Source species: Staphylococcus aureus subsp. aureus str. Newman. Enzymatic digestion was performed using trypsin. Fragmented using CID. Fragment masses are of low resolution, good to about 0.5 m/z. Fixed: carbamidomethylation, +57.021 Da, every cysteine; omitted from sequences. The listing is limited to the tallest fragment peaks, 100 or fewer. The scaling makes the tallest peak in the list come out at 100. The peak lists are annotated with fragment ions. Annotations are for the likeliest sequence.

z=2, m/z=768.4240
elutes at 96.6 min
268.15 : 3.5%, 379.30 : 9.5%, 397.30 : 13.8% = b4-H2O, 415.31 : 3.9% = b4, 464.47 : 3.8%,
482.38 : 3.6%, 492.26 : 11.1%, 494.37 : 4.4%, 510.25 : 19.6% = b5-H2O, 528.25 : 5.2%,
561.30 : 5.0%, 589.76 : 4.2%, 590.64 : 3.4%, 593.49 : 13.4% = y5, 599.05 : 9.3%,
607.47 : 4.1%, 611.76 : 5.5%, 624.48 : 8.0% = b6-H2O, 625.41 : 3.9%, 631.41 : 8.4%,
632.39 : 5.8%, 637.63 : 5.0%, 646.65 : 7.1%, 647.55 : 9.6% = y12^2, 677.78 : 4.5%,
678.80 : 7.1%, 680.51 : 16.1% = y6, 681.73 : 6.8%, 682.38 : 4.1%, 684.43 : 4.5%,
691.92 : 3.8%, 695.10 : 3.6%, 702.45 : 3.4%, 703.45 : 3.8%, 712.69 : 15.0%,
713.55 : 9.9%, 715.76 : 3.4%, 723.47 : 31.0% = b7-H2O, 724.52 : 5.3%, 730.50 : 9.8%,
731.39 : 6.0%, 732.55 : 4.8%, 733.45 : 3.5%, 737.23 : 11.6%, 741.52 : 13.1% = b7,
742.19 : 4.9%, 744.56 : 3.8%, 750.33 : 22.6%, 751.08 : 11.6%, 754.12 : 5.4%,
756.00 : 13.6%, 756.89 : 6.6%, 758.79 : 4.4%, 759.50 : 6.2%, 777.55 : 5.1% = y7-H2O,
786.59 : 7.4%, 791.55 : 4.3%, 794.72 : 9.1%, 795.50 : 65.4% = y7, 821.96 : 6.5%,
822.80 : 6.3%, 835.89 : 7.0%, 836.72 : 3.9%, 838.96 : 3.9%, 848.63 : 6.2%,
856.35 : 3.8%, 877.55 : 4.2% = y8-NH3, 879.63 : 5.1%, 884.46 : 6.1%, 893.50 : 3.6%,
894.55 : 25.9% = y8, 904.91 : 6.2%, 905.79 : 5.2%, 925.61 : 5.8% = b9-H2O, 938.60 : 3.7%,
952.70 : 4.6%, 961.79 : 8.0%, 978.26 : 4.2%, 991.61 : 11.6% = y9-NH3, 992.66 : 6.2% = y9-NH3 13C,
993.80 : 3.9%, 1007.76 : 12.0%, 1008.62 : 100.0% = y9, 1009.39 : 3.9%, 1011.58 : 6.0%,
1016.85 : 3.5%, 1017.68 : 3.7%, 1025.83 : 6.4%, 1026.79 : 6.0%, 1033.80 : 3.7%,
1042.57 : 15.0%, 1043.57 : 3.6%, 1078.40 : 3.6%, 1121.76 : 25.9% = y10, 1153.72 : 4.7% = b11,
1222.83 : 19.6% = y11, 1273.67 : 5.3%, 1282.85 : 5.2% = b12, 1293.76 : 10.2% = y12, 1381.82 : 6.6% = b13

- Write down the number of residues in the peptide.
  It contains 14 residues.

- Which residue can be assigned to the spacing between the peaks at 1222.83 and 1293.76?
  The gap equals 70.93 and corresponds to alanine (A), which has a residue mass of 71.04.

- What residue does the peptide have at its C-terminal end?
  K (lysine).

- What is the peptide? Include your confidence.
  {"ELATINVDSPIEVK(+8.01)": "near certain"}

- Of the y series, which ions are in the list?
  y5, y6, y7, y8, y9, y10, y11 and y12.

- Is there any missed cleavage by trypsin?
  Missed cleavages: none.